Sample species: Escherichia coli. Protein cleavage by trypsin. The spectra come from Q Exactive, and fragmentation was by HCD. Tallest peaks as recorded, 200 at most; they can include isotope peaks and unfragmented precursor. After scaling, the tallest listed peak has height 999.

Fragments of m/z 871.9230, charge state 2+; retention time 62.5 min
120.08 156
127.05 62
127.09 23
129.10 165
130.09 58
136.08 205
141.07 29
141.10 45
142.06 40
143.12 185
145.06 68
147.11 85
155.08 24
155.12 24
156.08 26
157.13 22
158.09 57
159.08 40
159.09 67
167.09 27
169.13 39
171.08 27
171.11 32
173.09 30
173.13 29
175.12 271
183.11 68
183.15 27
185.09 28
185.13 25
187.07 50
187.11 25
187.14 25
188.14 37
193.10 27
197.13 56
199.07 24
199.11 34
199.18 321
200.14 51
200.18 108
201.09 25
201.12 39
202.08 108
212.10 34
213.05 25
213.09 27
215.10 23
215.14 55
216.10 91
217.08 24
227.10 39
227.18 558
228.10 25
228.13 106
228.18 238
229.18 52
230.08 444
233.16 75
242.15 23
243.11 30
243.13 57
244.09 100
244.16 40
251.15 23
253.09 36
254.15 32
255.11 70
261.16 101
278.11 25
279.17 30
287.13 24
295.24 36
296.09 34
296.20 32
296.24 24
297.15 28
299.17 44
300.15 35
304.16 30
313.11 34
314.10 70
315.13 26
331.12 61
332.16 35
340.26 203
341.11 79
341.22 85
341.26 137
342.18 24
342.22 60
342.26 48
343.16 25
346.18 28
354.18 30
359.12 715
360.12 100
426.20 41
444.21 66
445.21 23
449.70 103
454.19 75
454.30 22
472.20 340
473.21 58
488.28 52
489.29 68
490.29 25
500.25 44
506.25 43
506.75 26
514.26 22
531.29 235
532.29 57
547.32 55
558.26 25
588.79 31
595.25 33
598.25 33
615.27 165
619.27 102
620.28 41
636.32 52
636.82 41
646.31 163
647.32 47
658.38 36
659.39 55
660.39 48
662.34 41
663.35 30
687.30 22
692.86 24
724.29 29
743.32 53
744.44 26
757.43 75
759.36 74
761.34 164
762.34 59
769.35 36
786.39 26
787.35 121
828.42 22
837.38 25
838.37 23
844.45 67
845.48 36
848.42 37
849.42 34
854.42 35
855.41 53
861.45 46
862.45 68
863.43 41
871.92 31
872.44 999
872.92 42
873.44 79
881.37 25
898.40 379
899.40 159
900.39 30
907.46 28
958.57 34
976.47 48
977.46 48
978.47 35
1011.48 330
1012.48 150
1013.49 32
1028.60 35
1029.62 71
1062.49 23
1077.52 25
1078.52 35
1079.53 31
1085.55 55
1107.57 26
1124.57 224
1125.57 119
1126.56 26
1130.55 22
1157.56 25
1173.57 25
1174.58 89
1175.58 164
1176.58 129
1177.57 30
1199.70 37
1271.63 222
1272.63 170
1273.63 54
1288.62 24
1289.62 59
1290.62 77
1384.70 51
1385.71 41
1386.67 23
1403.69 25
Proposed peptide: [Carbamidomethyl]-DGEIFLLHDDNLER - 70%
Measured neutral mass: 1741.831 Da
Explained peaks: 120.08 imm(F), 145.06 a1, 158.09 y1-17, 159.08 int GE-28, 175.12 y1, 187.07 int GE, 199.18 int LL-28, 200.14 int NL-28, 200.18 int LL-28 isotope, 202.08 a2, 215.14 int EI-28, 227.18 int LL, 228.13 int NL, 230.08 b2, 233.16 int IF-28, 243.13 int EI, 251.15 int LH, 253.09 int HD, 261.16 int IF, 287.13 y2-17, 300.15 int GEI, 304.16 y2, 331.12 a3, 341.11 b3-18, 343.16 int DNL, 359.12 b3, 360.12 b3 isotope, 444.21 a4, 445.21 a4 isotope, 449.70 y7^2+, 454.19 b4-18, 472.20 b4, 473.21 b4 isotope, 506.25 y8^2+, 506.75 y8^2+ isotope, 514.26 y4-17, 531.29 y4, 532.29 y4 isotope, 619.27 b5, 620.28 b5 isotope, 636.32 y10^2+, 636.82 y10^2+ isotope, 646.31 y5, 647.32 y5 isotope, 692.86 y11^2+, 761.34 y6, 762.34 y6 isotope, 871.92 precursor^2+, 881.37 y7-17, 898.40 y7, 899.40 y7 isotope, 1011.48 y8, 1012.48 y8 isotope, 1013.49 y8 2nd isotope, 1124.57 y9, 1125.57 y9 isotope, 1271.63 y10, 1272.63 y10 isotope, 1273.63 y10 2nd isotope